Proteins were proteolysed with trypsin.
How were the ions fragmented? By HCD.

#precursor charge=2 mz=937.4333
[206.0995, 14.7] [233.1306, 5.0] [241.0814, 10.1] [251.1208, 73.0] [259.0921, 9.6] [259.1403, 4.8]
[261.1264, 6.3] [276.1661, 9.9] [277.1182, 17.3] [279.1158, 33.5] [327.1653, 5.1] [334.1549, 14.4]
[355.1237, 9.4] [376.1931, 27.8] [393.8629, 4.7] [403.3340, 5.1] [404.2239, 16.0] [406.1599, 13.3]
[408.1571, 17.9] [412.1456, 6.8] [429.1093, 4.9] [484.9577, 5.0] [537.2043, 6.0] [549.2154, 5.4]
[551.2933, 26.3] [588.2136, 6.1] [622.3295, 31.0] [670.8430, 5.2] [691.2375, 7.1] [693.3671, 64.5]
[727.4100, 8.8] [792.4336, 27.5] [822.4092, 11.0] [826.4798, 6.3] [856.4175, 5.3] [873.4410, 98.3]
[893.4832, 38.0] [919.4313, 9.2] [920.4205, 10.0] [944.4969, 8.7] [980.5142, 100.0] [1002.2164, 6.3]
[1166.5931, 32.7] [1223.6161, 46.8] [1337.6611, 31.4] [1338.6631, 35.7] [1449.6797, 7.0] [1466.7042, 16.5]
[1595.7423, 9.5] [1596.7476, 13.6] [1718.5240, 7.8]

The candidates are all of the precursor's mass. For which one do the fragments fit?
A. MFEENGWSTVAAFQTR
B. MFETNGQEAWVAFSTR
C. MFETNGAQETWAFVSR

Select A (MFEENGWSTVAAFQTR). Looking at matched b and y ions, we get 16 for A, 5 for B and 4 for C.

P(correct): 0.99
Matched peaks: 276.1661 [y2]; 404.2239 [y3]; 551.2933 [y4]; 622.3295 [y5]; 693.3671 [y6]; 792.4336 [y7]; 893.4832 [y8]; 980.5142 [y9]; 1166.5931 [y10]; 1223.6161 [y11]; 1337.6611 [y12]; 1466.7042 [y13]; 1595.7423 [y14]; 279.1158 [b2]; 408.1571 [b3]; 537.2043 [b4]; 259.1403 [y2-NH3]; 1449.6797 [y13-NH3]; 691.2375 [b6-NH3]; 251.1208 [a2]; 241.0814 [int. EE-H2O]; 259.0921 [int. EE]; 277.1182 [int. FE]; 406.1599 [int. FEE]; 1338.6631 [y12 isotope]; 1596.7476 [y14 isotope]